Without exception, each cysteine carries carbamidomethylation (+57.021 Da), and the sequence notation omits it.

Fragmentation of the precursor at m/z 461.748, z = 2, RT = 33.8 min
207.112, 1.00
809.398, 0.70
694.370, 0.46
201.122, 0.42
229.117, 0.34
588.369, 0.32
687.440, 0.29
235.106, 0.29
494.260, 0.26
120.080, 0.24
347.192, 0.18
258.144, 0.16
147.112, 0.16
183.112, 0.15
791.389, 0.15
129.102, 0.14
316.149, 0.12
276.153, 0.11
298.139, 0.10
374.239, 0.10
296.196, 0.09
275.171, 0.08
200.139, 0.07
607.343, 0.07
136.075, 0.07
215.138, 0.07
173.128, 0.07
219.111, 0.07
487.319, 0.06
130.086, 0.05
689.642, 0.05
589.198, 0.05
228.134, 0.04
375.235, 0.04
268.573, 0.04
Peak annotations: 147.112 (y1), 276.153 (y2), 347.192 (y3), 494.260 (y4), 607.343 (y5), 694.370 (y6), 809.398 (y7), 229.117 (b2), 316.149 (b3), 129.102 (y1-H2O), 130.086 (y1-NH3), 258.144 (y2-H2O), 791.389 (y7-H2O), 298.139 (b3-H2O), 201.122 (a2), 219.111 (internal FA), 120.080 (imm F)
Interpretation: IDSLFAEK
Estimated confidence: near certain
Modified residues: none
Calculated mass: 921.4807 Da
Bonds covered: 7 of 7
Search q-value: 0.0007
From protein: protein-synthesizing GTPase (eif-2gamma, Q95XR0)
Protein positions: 317-324
Neutral mass: 921.481 Da
Order taken from the database: none

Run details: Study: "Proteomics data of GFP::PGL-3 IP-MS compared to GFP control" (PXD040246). The sample originates from Caenorhabditis elegans. Experimental condition: material: embryos; treatment: heat stress (26 °C); extract: GFP-Trap immunoprecipitation. For digestion, trypsin was used. Spectra were acquired by HCD fragmentation; the instrument was Orbitrap Exploris 480.